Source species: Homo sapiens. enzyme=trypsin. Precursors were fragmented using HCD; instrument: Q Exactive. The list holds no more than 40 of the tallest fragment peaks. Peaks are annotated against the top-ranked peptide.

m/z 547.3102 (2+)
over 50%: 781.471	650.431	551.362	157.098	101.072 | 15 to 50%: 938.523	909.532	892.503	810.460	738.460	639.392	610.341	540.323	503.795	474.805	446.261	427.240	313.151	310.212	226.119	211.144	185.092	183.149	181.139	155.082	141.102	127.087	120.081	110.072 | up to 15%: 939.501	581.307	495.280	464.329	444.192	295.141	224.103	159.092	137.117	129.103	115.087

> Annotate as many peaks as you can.
y1+ 181.139
y4+ 464.329
y5+ 551.362
y6+ 650.431
y7+ 781.471
y8+ 909.532
y9++ 503.795
b2+ 185.092
b3+ 313.151
b4+ 444.192
y8-NH3+ 892.503
y8-H2O++ 446.261
y9-NH3++ 495.280
b3-H2O+ 295.141
a2+ 157.098
internal-PQ 226.119
Imm-Q 101.072

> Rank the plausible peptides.
1. SPQMVSAIVR(+6.02), probability 0.99

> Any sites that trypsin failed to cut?
No.

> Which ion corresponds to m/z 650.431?
The signal at m/z 650.431 is annotated y6+: the last 6 residues (VSAIVR), charge 1+.